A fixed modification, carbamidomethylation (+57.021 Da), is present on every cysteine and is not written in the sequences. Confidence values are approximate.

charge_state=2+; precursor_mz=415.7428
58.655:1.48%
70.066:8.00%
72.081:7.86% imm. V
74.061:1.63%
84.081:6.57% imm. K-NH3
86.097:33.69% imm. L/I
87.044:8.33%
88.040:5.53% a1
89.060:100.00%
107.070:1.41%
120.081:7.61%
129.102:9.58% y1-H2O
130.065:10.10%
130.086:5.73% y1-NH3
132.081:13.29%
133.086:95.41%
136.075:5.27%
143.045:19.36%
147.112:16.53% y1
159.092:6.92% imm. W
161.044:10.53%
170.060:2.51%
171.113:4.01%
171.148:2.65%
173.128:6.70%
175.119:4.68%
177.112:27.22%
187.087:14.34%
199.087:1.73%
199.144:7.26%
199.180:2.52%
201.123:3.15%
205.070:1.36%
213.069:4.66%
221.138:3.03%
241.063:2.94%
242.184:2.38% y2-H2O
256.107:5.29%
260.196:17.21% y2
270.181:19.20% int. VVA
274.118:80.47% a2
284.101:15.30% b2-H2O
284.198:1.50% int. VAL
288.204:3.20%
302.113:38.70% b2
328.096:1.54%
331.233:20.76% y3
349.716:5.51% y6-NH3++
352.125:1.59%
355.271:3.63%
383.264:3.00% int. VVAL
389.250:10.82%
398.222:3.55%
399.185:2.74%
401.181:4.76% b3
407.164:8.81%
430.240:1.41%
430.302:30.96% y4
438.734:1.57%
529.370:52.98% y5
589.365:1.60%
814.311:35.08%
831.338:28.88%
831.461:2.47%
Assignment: DWVVALK
Estimated confidence: very strong
Theoretical neutral mass: 829.4698 Da; Matched intensity: 44%; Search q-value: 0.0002; Observed mass: 829.471 Da; Order taken from the database: D1-W2

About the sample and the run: The sample comes from Arabidopsis thaliana. Sample details: strain: Col-0; material: root; treatment: biotin 150 µM, 1 h; extract: streptavidin pull-down of biotinylated proteins. The digestion used trypsin. Note that the instrument was Q Exactive HF. Fragments with a clear isotope pattern were recalculated as singly charged ions.